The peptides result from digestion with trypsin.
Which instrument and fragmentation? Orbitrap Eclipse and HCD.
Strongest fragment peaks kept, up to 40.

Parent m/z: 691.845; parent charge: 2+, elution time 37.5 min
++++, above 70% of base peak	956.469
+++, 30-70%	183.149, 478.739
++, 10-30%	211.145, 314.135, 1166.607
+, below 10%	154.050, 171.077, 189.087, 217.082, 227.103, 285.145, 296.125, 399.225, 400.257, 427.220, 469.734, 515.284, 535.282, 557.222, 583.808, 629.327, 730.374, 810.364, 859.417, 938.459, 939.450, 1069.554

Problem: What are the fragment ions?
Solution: 183.15 is int PI-CO; 189.09 is a2; 211.15 is int PI; 217.08 is b2; 227.10 is int EP; 296.13 is b3-H2O; 314.14 is b3; 399.23 is a4; 400.26 is y4; 427.22 is b4; 469.73 is y9-H2O++; 478.74 is y9++; 515.28 is y5; 535.28 is y10++; 557.22 is int PETND; 583.81 is y11++; 629.33 is y6; 730.37 is y7; 859.42 is y8; 938.46 is y9-H2O; 939.45 is y9-NH3; 956.47 is y9; 1069.55 is y10; 1166.61 is y11

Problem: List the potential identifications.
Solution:
1. SEPIPETNDGPVK (near certain)

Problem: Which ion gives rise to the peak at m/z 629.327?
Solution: Peak m/z 629.327 -> y6: the last 6 residues (NDGPVK), charge 1+.

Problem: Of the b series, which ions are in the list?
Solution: b2, b3 and b4.

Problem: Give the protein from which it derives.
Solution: Protein disulfide-isomerase (Pdia3, Q91Z81), residues 367 to 379 (not unique: other genes encoding it, 2).

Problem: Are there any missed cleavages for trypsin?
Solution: Missed sites: 0.